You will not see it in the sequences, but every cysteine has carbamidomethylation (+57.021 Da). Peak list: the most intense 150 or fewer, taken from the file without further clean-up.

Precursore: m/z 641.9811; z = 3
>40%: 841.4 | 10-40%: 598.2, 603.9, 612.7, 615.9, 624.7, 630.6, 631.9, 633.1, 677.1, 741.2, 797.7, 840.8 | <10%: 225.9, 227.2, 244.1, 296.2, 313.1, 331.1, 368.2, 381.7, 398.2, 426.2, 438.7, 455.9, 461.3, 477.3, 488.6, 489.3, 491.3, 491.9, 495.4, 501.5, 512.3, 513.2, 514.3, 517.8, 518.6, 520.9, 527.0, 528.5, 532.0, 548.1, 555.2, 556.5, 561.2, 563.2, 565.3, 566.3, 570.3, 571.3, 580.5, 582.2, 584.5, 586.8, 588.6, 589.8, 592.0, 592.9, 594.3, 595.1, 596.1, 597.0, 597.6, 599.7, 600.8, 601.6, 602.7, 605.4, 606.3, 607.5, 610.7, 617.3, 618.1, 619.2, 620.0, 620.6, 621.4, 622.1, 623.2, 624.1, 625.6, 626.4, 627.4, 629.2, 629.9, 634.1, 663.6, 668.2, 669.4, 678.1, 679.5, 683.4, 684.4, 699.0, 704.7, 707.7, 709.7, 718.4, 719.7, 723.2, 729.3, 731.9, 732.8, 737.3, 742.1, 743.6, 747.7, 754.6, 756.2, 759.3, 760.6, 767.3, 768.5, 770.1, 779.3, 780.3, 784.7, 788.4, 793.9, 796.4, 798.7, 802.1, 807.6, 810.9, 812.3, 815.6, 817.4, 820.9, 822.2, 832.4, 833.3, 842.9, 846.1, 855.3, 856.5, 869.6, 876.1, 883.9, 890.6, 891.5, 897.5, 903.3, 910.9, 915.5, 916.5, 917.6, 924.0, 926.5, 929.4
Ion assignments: b2 at 244.1, y4 at 489.3, b5-NH3 or y14-H2O(3+) at 555.2, y14(3+) at 561.2, y10(2+) at 612.7, y5 at 626.4, y11(2+) at 677.1, y12(2+) at 741.2, y13(2+) at 797.7, y14(2+) at 841.4
Sequence: DQSLQEELARQHANER (prob. 0.99)
Monoisotopic mass: 1922.9195 Da
Precursor error: +1.0 ppm
From protein: Alpha-actinin-2 (Actn2, Q9JI91)
Species: Mus musculus
Observed mass: 1922.921 Da

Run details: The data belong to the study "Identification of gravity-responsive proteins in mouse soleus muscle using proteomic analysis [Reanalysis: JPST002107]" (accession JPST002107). Organism(s): Mus musculus. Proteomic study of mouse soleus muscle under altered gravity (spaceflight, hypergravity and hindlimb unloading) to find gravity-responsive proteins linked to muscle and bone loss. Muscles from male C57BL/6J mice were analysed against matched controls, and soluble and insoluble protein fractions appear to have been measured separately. Conditions of this sample: strain: C57BL/6J; material: soleus muscle; treatment: hindlimb unloading. Digest: trypsin. These spectra were measured on LTQ Orbitrap Elite. The fragment scans are low resolution (about ±0.5 m/z).